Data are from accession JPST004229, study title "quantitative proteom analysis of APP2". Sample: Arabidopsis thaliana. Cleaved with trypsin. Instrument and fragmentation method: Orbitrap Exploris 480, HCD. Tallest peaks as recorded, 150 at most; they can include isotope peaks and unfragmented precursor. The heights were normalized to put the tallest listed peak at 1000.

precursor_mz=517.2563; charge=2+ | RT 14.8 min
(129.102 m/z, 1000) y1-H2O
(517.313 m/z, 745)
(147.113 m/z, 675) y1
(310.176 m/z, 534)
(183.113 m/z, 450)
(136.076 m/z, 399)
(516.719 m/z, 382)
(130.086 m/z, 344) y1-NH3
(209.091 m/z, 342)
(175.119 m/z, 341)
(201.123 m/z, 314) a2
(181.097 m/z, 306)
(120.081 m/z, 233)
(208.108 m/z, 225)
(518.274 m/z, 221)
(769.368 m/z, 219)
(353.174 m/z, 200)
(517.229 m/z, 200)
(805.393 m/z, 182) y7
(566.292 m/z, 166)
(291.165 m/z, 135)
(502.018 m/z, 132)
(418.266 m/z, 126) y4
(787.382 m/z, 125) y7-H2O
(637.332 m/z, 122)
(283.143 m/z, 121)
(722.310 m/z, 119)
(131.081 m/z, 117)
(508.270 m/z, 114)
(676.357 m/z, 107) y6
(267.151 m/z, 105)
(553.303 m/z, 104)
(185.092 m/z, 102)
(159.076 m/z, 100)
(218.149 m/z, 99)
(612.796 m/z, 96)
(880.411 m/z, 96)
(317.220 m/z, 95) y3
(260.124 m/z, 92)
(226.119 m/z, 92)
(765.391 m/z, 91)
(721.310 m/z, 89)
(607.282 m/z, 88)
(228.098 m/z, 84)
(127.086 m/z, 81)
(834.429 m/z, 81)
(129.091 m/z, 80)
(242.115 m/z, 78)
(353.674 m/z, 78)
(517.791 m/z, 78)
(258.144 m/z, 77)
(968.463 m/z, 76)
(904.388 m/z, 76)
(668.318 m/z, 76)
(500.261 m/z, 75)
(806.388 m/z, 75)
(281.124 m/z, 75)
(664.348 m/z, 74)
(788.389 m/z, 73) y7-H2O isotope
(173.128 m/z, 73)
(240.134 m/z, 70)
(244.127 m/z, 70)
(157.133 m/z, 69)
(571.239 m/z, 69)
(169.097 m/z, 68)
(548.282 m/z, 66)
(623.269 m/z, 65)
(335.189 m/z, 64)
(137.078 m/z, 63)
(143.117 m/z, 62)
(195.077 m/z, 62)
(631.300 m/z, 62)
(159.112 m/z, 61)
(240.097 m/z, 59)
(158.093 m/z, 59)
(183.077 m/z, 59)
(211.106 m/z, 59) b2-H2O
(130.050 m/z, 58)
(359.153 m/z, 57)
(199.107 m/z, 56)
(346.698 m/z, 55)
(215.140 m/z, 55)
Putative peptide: EVEEETGIK [firm]
Modified residues: none | Monoisotopic mass: 1032.4975 Da | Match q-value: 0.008 | Order not shown by the fragments: E1-V2, G7-I8